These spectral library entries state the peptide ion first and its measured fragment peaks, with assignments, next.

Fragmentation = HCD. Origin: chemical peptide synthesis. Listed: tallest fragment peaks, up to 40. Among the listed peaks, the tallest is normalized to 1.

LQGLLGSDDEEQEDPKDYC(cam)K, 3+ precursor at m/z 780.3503
<peaks>
810.382 1.000 <y6>
299.172 0.594 <b3>
242.150 0.448 <b2>
907.855 0.365 <y15^2+>
131.118 0.275
964.398 0.267 <y16^2+>
470.207 0.214 <y3>
384.261 0.200 <a4>
1049.451 0.193 <y18^2+>
225.124 0.176 <b2-NH3>
307.144 0.167 <y2>
585.236 0.165 <y4>
412.255 0.153 <b4>
405.696 0.152 <y6^2+>
925.414 0.133 <y7>
1054.451 0.113 <y8>
129.102 0.113 <y1-H2O>
879.344 0.101 <y14^2+>
1005.332 0.095
1311.555 0.093 <y10>
284.198 0.093 <int GLL>
367.233 0.087
835.825 0.075 <y13^2+>
395.229 0.073 <b4-NH3>
736.658 0.073
1118.423 0.071
147.113 0.071 <y1>
664.274 0.068 <int PKDYC(cam)>
1165.475 0.064 <y9-NH3>
899.345 0.063 <y15-NH3^2+>
909.373 0.062
143.118 0.061 <int GL-CO>
778.317 0.060 <y12^2+>
208.097 0.060
792.374 0.058 <y6-H2O>
171.114 0.055 <int GL>
713.328 0.053 <y5>
282.145 0.053 <b3-NH3>
724.331 0.052
1183.514 0.052
</peaks>
Estimated confidence: 99%

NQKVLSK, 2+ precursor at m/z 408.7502
<peaks>
574.392 1.000 <y5>
129.102 0.826 <y1-H2O>
234.145 0.647 <y2>
147.113 0.530 <y1>
446.296 0.528 <y4>
132.077 0.441
347.228 0.438 <y3>
400.237 0.416 <precursor-NH3^2+>
717.382 0.410
356.721 0.372
128.107 0.368
391.233 0.355
130.086 0.353 <y1-NH3>
343.218 0.334 <y6-NH3^2+>
685.423 0.305 <y6-NH3>
216.134 0.304 <y2-H2O>
226.082 0.275 <b2-NH3>
243.109 0.266 <b2>
391.729 0.262
342.724 0.258 <y6-H2O^2+>
661.400 0.239
159.092 0.236
474.282 0.233
470.270 0.224 <b4>
702.452 0.196 <y6>
337.149 0.168
175.119 0.162
120.081 0.145
571.306 0.142
354.177 0.128 <b3-NH3>
209.056 0.125
556.382 0.112 <y5-H2O>
583.353 0.109 <b5>
189.127 0.107
453.243 0.107 <b4-NH3>
660.361 0.105
712.433 0.104
402.213 0.102
515.297 0.099
368.715 0.096
</peaks>
Estimated confidence: 99%

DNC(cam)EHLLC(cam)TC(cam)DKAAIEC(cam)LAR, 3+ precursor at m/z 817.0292
<peaks>
811.358 1.000 <precursor-NH3^3+>
903.473 0.572 <y8>
785.366 0.491
832.432 0.465 <y7>
789.367 0.453
245.113 0.450
778.687 0.411 <y19^3+>
965.969 0.398 <y16^2+>
840.896 0.373 <y14^2+>
808.413 0.330
811.021 0.323 <precursor-H2O^3+>
761.414 0.321
897.435 0.309 <y15^2+>
788.883 0.278
769.299 0.278 <b6>
809.324 0.277 <b13^2+>
741.003 0.273 <y18^3+ M+1>
516.288 0.267 <y9^2+>
129.102 0.258
882.379 0.236 <b7>
784.846 0.230
214.155 0.226
648.315 0.223 <y5>
1392.692 0.210
696.851 0.204
808.904 0.203
784.359 0.194 <y13^2+>
1030.488 0.185 <y17^2+>
1148.585 0.168
656.212 0.165 <b5>
807.888 0.162
782.678 0.155
844.840 0.148 <b14^2+>
740.673 0.146 <y18^3+>
519.272 0.144 <y4>
1418.506 0.142 <b11>
1389.719 0.133
242.150 0.127
800.823 0.120 <b13-NH3^2+>
1111.011 0.118
</peaks>
Estimated confidence: 99%

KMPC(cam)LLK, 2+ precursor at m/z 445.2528
<peaks>
129.102 1.000 <y1-H2O>
371.174 0.546 <int PC(cam)L>
258.090 0.434
630.364 0.369 <y5>
591.310 0.170
147.113 0.146 <y1>
167.118 0.135
484.259 0.125 <int PC(cam)LL>
130.086 0.119 <y1-NH3>
280.165 0.111
533.314 0.110 <y4>
373.281 0.089 <y3>
175.119 0.086
215.121 0.081
260.196 0.078 <y2>
225.105 0.076
375.236 0.071
230.095 0.070
761.407 0.070 <y6>
456.265 0.069
389.132 0.069 <int MPC(cam)>
274.122 0.065
490.259 0.052
315.686 0.048 <y5^2+>
532.325 0.046
647.364 0.045
834.433 0.044
184.144 0.040
502.205 0.038
343.180 0.038
226.120 0.035
209.093 0.035
136.076 0.035
120.081 0.033
260.143 0.033 <b2>
387.207 0.033 <int C(cam)LL>
517.226 0.032 <b4>
436.235 0.031
246.127 0.030
110.096 0.029
</peaks>
Estimated confidence: 99%